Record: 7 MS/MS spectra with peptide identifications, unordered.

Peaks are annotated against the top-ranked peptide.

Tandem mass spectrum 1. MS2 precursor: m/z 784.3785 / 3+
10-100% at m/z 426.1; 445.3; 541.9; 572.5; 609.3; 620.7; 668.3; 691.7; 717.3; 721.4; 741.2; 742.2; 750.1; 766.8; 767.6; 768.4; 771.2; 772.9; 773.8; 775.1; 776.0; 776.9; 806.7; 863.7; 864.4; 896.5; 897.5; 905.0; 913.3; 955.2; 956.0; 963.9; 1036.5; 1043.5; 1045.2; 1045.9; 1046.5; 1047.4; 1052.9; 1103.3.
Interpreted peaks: 426.1: b3; 541.9: y10(2+); 609.3: y17(3+) or b5-NH3; 668.3: y6; 741.2: b6; 863.7: y16(2+); 896.5: y9; 897.5: y9+i; 913.3: y17(2+); 963.9: y18(2+); 1043.5: b19-H2O(2+); 1045.2: y19(2+); 1052.9: b19(2+); 1103.3: b20(2+)
Peptide: VYYTVDKPTSDWNGGSGYITK 0.99
Taxon: Ceratopteris richardii | Observed mass: 2350.114 Da

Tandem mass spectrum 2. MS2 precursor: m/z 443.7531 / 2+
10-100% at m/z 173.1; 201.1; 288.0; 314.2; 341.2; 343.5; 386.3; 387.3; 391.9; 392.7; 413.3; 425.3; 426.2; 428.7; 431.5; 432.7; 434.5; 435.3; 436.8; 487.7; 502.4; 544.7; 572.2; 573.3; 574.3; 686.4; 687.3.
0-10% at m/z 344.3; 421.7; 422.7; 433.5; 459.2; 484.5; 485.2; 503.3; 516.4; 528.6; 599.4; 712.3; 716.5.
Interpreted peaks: 173.1: a2; 201.1: b2; 314.2: b3; 387.3: y3; 434.5: parent-H2O(2+); 516.4: y4; 573.3: y5; 574.3: y5+i; 599.4: b6; 686.4: y6; 687.3: y6+i; 712.3: b7
Peptide: AELGEVLR 0.99
Taxon: Ceratopteris richardii | Observed mass: 885.492 Da

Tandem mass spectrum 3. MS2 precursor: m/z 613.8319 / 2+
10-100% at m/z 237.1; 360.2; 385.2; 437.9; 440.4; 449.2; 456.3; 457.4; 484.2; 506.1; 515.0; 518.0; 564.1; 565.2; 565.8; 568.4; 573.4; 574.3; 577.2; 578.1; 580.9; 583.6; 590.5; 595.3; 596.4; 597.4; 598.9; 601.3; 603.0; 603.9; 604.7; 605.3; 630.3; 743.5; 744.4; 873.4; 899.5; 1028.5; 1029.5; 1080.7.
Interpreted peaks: 385.2: b4; 456.3: a5; 484.2: b5; 515.0: y9(2+); 597.4: b6; 604.7: parent-H2O(2+); 630.3: y5; 743.5: y6; 744.4: y6+i; 899.5: y8; 1028.5: y9; 1029.5: y9+i
Peptide: VVEGVLSHQMK 0.99
Taxon: Ceratopteris richardii | Observed mass: 1225.649 Da

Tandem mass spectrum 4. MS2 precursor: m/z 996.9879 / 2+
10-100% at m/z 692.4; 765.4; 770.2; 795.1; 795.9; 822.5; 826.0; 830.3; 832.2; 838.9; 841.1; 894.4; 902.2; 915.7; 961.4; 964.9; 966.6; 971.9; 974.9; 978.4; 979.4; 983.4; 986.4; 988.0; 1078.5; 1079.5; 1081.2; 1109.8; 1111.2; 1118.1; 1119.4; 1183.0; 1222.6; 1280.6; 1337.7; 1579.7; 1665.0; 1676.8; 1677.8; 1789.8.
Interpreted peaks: 765.4: a7; 838.9: b17(2+); 894.4: b8; 915.7: y10 or b19-NH3(2+); 986.4: y11; 988.0: parent-H2O(2+); 1078.5: b10; 1222.6: b12; 1665.0: y17; 1676.8: b17; 1677.8: b17+i; 1789.8: b18
Peptide: RGDESTFTIASGGGPQDIGK 0.90
Taxon: Ceratopteris richardii | Observed mass: 1991.961 Da

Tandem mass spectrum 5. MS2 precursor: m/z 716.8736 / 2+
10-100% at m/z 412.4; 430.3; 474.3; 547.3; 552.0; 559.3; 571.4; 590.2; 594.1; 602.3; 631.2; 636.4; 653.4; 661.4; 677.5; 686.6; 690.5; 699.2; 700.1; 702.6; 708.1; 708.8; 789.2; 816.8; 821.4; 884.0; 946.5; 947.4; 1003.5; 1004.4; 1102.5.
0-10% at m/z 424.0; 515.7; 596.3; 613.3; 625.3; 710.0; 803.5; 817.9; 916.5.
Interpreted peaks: 430.3: b5; 552.0: y12(2+); 631.2: y14(2+); 653.4: b8-H2O; 661.4: y7; 708.1: parent-H2O(2+); 946.5: y10; 1003.5: y11; 1102.5: y12
Peptide: ATASVGPSTGTGTGLR 0.90
Taxon: Ceratopteris richardii | Observed mass: 1431.733 Da

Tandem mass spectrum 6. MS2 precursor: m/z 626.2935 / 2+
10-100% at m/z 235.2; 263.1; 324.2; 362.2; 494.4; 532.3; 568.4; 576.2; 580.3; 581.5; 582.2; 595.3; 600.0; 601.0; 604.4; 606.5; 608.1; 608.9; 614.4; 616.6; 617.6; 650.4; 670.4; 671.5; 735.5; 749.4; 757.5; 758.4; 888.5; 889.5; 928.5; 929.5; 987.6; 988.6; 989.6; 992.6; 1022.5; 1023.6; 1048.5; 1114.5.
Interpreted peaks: 324.2: b2; 494.4: b4; 617.6: parent-H2O(2+); 758.4: y6; 928.5: y8; 929.5: y8+i; 1048.5: b8; 1114.5: y9
Peptide: HWGIFEYDGK 0.90
Taxon: Ceratopteris richardii | Observed mass: 1250.572 Da

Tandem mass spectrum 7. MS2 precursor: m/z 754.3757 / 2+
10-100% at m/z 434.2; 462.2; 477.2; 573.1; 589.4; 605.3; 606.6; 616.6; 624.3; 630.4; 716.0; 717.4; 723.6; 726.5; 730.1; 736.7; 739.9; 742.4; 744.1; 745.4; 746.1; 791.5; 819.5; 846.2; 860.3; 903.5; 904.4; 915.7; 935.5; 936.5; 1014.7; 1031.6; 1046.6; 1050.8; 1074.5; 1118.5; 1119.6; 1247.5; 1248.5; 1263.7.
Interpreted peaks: 434.2: y3; 477.2: b4; 605.3: b5; 624.3: y11(2+); 630.4: y5; 717.4: y6; 745.4: parent-H2O(2+); 791.5: b7; 860.3: b8-H2O; 903.5: y8; 904.4: y8+i; 1031.6: y9; 1074.5: b10; 1118.5: y10; 1119.6: y10+i; 1247.5: y11; 1248.5: y11+i
Peptide: FLESQGESPVTWK 0.99
Taxon: Ceratopteris richardii | Observed mass: 1506.737 Da

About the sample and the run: Biological source: Ceratopteris richardii. Proteolysis was carried out with trypsin. These spectra were measured on Orbitrap Fusion. Fragments were measured at unit resolution, so match them within 0.5 m/z.